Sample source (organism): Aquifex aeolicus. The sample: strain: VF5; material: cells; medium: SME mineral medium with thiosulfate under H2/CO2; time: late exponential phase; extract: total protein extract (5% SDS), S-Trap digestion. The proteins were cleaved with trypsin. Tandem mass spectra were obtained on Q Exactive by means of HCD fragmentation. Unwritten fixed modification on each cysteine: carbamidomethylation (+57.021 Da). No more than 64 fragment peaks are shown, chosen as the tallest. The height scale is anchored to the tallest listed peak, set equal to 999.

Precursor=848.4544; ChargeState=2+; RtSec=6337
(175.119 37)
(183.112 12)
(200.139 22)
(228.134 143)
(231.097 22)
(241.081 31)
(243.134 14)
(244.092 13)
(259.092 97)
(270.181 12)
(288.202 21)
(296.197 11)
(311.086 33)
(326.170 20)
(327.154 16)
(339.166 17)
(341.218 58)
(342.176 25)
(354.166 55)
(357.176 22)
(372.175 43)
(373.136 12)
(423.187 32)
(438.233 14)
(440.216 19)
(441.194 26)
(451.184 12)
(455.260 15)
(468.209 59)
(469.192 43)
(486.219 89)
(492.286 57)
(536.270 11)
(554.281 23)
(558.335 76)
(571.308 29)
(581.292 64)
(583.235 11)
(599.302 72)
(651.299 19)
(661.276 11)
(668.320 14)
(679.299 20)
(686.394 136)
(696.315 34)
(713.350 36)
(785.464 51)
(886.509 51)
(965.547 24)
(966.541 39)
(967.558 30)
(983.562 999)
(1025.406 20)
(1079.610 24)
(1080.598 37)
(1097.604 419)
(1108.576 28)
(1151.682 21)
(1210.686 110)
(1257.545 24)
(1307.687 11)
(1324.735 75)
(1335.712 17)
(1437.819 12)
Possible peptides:
1. EELNLNPTVQGNVIR	near certain
Molecular formula: C72H122N22O25
Precursor error: -0.5 ppm
Bond coverage: 11 of 14
Protein's organism: Aquifex aeolicus
Precursor neutral mass: 1694.894 Da
Annotated peaks:
* 175.12 = y1
* 200.14 = internal LN-28
* 228.13 = internal LN
* 231.10 = a2
* 241.08 = b2-18
* 243.13 = internal EL
* 259.09 = b2
* 288.20 = y2
* 339.17 = internal ELN-18
* 341.22 = internal LNL
* 342.18 = internal NLN
* 354.17 = b3-18
* 357.18 = internal ELN
* 372.18 = b3
* 455.26 = internal LNLN
* 468.21 = b4-18
* 469.19 = b4-17
* 486.22 = b4
* 492.29 = y9^2
* 558.34 = y5
* 571.31 = a5
* 581.29 = b5-18
* 599.30 = b5
* 686.39 = y6
* 696.32 = b6-17
* 713.35 = b6
* 785.46 = y7
* 886.51 = y8
* 965.55 = y9-18
* 966.54 = y9-17
* 983.56 = y9
* 1097.60 = y10
* 1210.69 = y11
* 1324.74 = y12
* 1437.82 = y13